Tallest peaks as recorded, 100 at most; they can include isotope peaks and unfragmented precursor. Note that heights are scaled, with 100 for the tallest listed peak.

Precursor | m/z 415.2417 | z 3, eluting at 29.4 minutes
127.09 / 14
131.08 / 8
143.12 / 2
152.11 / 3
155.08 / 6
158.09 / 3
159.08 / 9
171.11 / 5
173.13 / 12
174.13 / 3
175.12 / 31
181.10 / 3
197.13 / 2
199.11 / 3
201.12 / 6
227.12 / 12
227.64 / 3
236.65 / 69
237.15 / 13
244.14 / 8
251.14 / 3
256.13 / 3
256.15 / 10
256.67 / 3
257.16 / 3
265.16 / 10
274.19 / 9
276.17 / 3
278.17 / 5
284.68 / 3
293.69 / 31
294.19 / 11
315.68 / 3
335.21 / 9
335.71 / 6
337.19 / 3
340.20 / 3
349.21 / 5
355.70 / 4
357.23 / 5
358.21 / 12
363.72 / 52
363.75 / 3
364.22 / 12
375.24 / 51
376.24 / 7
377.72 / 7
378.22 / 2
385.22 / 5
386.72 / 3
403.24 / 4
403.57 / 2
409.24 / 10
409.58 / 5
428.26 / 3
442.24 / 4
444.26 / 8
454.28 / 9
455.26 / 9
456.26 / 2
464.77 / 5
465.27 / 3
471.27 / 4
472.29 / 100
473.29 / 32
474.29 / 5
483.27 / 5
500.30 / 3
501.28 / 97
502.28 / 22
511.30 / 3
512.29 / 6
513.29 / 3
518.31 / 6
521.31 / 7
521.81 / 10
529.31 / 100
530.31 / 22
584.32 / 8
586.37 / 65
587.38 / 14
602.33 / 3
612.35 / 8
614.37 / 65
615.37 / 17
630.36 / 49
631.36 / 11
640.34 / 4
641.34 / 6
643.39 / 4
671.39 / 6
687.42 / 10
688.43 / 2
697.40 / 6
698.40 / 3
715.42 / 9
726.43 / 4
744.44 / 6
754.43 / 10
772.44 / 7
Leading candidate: SRLSGLTGPTVR, probability 0.99
Mods: none
Theoretical neutral mass: 1242.7044 Da
Fragment annotation: 472.29 -> y4+, 529.31 -> y5+, 501.28 -> b5+, 236.65 -> y4++, 586.37 -> a6+, 614.37 -> b6+, 375.24 -> y3+, 630.36 -> y6+, 473.29 -> a5+, 175.12 -> y1+, 530.31 -> y5+ M+1, 502.28 -> b5+ M+1, 615.37 -> b6+ M+1, 587.38 -> a6+ M+1, 127.09 -> int. GP-CO, 237.15 -> y4++ M+1, 358.21 -> b7++, 227.12 -> b2-NH3+, 173.13 -> int. LS-CO, 631.36 -> y6+ M+1, 687.42 -> a7+, 409.24 -> parent-H2O+++, 265.16 -> y5++, 754.43 -> b8-H2O+, 256.15 -> y5-H2O++, 455.26 -> y4-NH3+, 159.08 -> int. TG, 274.19 -> y2+, 454.28 -> y4-H2O+, 715.42 -> b7+, 131.08 -> int. TG-CO, 612.35 -> y6-H2O+, 244.14 -> b2+, 444.26 -> b4+, 377.72 -> b8-H2O++, 772.44 -> b8+, 376.24 -> y3+ M+1, 744.44 -> a8+, 512.29 -> y5-NH3+, 201.12 -> int. LS, 697.40 -> b7-H2O+, 155.08 -> int. GP, 409.58 -> parent-H2O+++ M+1, 474.29 -> a5+ M+1, 171.11 -> int. GL, 357.23 -> b3+, 349.21 -> b7-H2O++, 483.27 -> b5-H2O+, 174.13 -> int. LS-CO M+1, 227.64 -> y4-H2O++, 511.30 -> y5-H2O+, 199.11 -> int. PT, 386.72 -> b8++, 256.13 -> int. TGP, 257.16 -> y2-NH3+, 251.14 -> b5++, 340.20 -> b3-NH3+, 181.10 -> int. PT-H2O, 315.68 -> y6++, 698.40 -> b7-H2O+ M+1, 158.09 -> y1-NH3+, 143.12 -> int. GL-CO, 456.26 -> y4-NH3+ M+1, 378.22 -> b8-H2O++ M+1, 688.43 -> a7+ M+1

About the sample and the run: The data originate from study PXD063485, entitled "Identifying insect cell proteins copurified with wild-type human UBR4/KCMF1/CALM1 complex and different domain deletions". Species: Trichoplusia ni. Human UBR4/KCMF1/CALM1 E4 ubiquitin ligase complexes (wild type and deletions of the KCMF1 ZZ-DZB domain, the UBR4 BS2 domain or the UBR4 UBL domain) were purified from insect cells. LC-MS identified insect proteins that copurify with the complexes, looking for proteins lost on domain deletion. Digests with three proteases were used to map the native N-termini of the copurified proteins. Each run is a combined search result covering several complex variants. Digestion: trypsin. For these measurements the instrument was Orbitrap Exploris 480 and fragmentation was done by HCD.